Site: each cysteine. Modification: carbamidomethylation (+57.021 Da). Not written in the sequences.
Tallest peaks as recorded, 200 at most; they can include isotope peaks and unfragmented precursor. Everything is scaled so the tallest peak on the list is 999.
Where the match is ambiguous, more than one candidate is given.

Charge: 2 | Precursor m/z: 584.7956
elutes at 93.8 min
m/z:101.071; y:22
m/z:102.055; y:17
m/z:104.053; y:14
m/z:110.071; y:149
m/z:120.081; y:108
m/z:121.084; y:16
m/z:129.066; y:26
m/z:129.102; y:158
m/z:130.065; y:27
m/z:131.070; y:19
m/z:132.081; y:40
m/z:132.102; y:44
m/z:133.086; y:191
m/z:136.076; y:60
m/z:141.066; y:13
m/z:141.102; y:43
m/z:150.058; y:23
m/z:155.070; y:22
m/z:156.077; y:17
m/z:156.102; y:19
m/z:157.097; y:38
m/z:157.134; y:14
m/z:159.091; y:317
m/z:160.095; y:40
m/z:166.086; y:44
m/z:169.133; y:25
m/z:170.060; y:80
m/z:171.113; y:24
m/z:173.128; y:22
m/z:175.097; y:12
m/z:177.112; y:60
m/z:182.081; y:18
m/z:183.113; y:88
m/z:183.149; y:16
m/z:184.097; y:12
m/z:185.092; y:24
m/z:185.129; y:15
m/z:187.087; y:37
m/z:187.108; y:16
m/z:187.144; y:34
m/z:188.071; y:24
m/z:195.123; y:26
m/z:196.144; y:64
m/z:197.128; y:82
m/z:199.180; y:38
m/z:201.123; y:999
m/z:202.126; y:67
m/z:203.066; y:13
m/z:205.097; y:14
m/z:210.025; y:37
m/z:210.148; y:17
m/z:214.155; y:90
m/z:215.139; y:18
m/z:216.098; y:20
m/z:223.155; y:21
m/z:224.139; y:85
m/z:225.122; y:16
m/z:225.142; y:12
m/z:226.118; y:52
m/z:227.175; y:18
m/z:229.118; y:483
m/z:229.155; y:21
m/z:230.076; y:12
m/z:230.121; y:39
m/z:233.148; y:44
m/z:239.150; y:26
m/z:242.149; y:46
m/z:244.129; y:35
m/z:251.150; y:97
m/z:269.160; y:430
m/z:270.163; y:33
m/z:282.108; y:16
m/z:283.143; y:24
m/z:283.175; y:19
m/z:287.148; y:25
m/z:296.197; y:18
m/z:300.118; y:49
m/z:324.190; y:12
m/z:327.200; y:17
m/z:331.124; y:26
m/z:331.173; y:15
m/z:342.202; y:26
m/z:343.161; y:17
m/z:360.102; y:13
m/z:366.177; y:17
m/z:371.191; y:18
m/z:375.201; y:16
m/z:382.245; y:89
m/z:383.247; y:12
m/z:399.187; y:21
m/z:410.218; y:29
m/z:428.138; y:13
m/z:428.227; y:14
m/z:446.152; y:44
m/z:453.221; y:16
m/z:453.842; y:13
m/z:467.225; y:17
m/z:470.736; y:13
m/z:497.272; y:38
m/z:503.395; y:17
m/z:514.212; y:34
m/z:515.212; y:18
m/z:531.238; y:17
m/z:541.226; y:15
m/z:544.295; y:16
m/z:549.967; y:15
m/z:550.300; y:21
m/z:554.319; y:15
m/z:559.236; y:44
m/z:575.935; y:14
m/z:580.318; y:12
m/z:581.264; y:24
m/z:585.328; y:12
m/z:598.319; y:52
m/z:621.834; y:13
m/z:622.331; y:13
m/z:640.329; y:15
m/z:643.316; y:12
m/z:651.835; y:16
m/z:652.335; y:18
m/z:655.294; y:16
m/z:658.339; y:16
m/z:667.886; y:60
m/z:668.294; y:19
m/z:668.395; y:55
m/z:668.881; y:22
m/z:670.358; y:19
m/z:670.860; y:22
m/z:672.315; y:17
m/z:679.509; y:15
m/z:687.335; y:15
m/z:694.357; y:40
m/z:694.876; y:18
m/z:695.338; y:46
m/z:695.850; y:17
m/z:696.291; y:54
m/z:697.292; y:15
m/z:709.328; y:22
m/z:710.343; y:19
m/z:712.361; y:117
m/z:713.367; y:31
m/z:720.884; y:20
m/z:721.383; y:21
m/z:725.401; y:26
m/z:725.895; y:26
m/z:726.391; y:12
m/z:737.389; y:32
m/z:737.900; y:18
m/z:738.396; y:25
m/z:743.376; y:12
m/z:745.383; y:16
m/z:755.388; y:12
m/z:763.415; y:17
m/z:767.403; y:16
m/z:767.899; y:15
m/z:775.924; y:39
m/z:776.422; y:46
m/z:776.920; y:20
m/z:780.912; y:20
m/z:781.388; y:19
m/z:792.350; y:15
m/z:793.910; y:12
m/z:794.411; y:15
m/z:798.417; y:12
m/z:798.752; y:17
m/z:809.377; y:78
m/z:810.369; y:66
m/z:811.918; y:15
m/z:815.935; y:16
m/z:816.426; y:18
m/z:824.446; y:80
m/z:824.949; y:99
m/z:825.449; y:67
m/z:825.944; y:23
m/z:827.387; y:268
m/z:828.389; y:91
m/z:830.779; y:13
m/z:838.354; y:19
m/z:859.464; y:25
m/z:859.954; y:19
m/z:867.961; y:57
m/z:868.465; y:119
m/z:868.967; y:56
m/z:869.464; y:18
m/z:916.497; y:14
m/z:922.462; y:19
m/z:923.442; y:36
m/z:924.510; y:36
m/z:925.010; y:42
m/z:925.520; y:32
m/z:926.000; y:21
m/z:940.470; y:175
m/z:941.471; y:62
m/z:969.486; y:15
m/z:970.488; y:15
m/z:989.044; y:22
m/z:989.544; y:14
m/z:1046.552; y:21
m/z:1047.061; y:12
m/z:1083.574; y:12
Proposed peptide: DLLDNTDIHL [0.99]
Modified residues: none
Error: -0.4 ppm
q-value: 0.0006
Protein match: Lon protease homolog 2, peroxisomal (LONP2, Q86WA8)
Measured neutral mass: 1167.577 Da
Annotation: 110.071 [imm. H], 132.102 [y1], 199.180 [internal-LL-CO], 201.123 [a2], 202.126 [a2 isotope], 216.098 [internal-NT], 227.175 [internal-LL], 229.118 [b2], 230.076 [internal-DN], 230.121 [b2 isotope], 251.150 [y2-H2O], 269.160 [y2], 270.163 [y2 isotope], 324.190 [b3-H2O], 331.124 [internal-DNT], 342.202 [b3], 343.161 [internal-LDN], 366.177 [internal-DIH], 382.245 [y3], 383.247 [y3 isotope], 446.152 [internal-DNTD], 467.225 [internal-TDIH], 470.736 [y8++], 497.272 [y4], 598.319 [y5], 655.294 [b6-NH3], 672.315 [b6], 694.357 [y6-H2O], 695.338 [y6-NH3], 712.361 [y6], 713.367 [y6 isotope], 809.377 [y7-H2O], 810.369 [y7-NH3], 827.387 [y7], 828.389 [y7 isotope], 922.462 [y8-H2O], 923.442 [y8-NH3], 940.470 [y8], 941.471 [y8 isotope]

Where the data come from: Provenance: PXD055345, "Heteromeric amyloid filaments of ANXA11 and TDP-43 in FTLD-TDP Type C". Sample organism: Homo sapiens. Recorded for this sample: material: prefrontal cortex, sarkosyl-insoluble filament extract; clinical group: FTLD-TDP type C; extract: sarkosyl-insoluble, chymotrypsin digest; fraction: 2. Protease: chymotrypsin. Acquisition: HCD on Q Exactive Plus.